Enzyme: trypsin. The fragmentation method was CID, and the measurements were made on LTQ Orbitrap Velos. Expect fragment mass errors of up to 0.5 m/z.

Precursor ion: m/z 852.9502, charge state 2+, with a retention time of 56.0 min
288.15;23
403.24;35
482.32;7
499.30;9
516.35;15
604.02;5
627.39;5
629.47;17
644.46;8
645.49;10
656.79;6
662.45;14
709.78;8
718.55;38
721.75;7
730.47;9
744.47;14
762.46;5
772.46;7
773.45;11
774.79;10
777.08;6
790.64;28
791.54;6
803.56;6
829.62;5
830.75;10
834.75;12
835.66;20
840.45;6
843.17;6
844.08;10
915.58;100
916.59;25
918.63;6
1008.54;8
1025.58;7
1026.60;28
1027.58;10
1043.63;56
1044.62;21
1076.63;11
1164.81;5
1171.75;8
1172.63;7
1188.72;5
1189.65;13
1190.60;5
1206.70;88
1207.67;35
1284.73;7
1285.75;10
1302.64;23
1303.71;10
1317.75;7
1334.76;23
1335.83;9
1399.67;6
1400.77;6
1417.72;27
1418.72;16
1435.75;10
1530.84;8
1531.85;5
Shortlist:
#1 VGITQYQGNDLIDLR (confidence 0.99)
Calculated mass: 1703.8842 Da
Error: +0.9 ppm
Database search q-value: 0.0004
Observed mass: 1703.886 Da
Order not shown by the fragments: G2-I3, G8-N9, L14-R15
Explained peaks: y2 = 288.15; y3 = 403.24; b5-NH3 = 482.32; b5 = 499.30; y4 = 516.35; y10++ = 604.02; y5 = 629.47; b6-H2O = 644.46; b6-NH3 = 645.49; b6 = 662.45; y12++ = 718.55; y6 = 744.47; a7 = 762.46; b7-H2O = 772.46; b7-NH3 = 773.45; y14++ = 803.56; b8-H2O = 829.62; y7-H2O = 840.45; parent-H2O++ = 844.08; y8 = 915.58; y8 isotope = 916.59; y9-H2O = 1025.58; y9-NH3 = 1026.60; y9-NH3 isotope = 1027.58; y9 = 1043.63; y9 isotope = 1044.62; b10 = 1076.63; y10-H2O = 1188.72; b11 = 1189.65; b11 isotope = 1190.60; y10 = 1206.70; y10 isotope = 1207.67; b12-H2O = 1284.73; b12-NH3 = 1285.75; b12 = 1302.64; b12 isotope = 1303.71; y11-NH3 = 1317.75; y11 = 1334.76; y11 isotope = 1335.83; b13-H2O = 1399.67; b13-NH3 = 1400.77; b13 = 1417.72; y12 = 1435.75